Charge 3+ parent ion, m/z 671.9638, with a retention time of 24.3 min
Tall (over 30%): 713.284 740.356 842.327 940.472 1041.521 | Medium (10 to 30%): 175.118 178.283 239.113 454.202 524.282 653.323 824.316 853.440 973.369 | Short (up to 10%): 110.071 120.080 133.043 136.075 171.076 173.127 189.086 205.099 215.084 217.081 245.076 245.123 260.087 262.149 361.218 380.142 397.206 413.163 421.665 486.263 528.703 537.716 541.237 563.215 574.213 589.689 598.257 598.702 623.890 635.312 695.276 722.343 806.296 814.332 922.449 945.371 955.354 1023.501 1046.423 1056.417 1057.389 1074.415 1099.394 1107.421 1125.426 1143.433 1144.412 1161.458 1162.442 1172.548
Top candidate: HTSQSGDEMTSLSEYVSR
Reliability: 0.99
Modifications: none
Chemical formula: C81H128N24O34S
Precursor error: -2.5 ppm
Explained intensity: 87%
Backbone bonds with an ion: 15 of 17
Species: Homo sapiens
Order not shown by the fragments: H1-T2, S3-Q4
Fragment annotation:
m/z 175.12: y1
m/z 262.15: y2
m/z 361.22: y3
m/z 524.28: y4
m/z 653.32: y5
m/z 740.36: y6
m/z 853.44: y7
m/z 940.47: y8
m/z 1041.52: y9
m/z 1172.55: y10
m/z 239.11: b2
m/z 454.20: b4
m/z 541.24: b5
m/z 598.26: b6
m/z 713.28: b7
m/z 842.33: b8
m/z 421.67: b8++
m/z 973.37: b9
m/z 1074.42: b10
m/z 537.72: b10++
m/z 1161.46: b11
m/z 245.12: y2-NH3
m/z 635.31: y5-H2O
m/z 722.34: y6-H2O
m/z 922.45: y8-H2O
m/z 1023.50: y9-H2O
m/z 695.28: b7-H2O
m/z 824.32: b8-H2O
m/z 955.35: b9-H2O
m/z 1056.42: b10-H2O
m/z 1057.39: b10-NH3
m/z 528.70: b10-H2O++
m/z 1143.43: b11-H2O
m/z 1144.41: b11-NH3
m/z 814.33: a8
m/z 945.37: a9
m/z 1046.42: a10
m/z 171.08: internal TS-H2O
m/z 189.09: internal TS
m/z 217.08: internal SE
m/z 245.08: internal DE
m/z 260.09: internal SGD
m/z 380.14: internal SEY
m/z 110.07: immonium H
m/z 136.08: immonium Y

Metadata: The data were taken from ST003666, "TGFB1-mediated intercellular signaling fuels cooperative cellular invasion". Sample: Homo sapiens. Conditioned media from leader and follower cultures; label-free LC-MS/MS proteomics on Orbitrap Fusion Lumos, searched against human UniProtKB/Swiss-Prot. Sample details: material: conditioned medium; strain: leader subpopulation. The digestion used trypsin. MS instrument: Thermo Orbitrap Fusion Lumos Tribrid | fragmentation: HCD.